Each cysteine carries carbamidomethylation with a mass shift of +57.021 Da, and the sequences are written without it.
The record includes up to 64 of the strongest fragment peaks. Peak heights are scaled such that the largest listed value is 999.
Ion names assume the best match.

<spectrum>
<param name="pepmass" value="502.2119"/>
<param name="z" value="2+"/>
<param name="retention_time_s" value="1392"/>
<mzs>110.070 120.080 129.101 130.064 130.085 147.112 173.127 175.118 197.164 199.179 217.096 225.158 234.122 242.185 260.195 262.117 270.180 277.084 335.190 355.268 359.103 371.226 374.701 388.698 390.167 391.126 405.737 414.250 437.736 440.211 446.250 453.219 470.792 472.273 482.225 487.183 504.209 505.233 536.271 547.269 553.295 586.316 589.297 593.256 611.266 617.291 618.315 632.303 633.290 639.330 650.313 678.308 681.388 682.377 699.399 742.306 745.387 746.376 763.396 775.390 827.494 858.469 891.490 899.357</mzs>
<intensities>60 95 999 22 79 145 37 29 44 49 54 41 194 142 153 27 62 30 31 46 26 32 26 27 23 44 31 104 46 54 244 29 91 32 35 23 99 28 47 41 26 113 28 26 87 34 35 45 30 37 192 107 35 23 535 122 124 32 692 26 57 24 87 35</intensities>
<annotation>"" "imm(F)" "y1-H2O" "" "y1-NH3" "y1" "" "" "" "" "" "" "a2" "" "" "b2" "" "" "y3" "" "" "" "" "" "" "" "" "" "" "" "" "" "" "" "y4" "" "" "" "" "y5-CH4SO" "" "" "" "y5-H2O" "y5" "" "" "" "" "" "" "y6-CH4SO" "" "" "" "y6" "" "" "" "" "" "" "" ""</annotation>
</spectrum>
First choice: NFMEM[Oxidation]STK
Reliability: highly likely
Modified residues: oxidation on M5
Error: -5.8 ppm
Share of listed intensity explained: 33%
Bonds covered: 5 of 7
From protein: Kynurenine 3-monooxygenase (kmo, A5FMP6)
Residues: 359-366
Species: Flavobacterium johnsoniae
Precursor neutral mass: 1002.409 Da
Order not shown by the fragments: N1-F2, S6-T7
Likely interfering peptide: LKLNM[Oxidation]EIK, charge 2, m/z 502.79; its peaks: 242.185 is b2; 260.195 is y2; 355.268 is b3; 536.271 is y4; 650.313 is y5; 745.387 is b6; 763.396 is y6; 858.469 is b7; 891.490 is y7

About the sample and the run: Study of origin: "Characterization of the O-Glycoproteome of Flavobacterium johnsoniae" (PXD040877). The sample was obtained from Flavobacterium johnsoniae UW101. The sample: strain: UW101; material: soluble fraction; extract: SDS-PAGE gel bands, trypsin digest. Proteins were digested with trypsin. Note that the instrument was Orbitrap Fusion Lumos.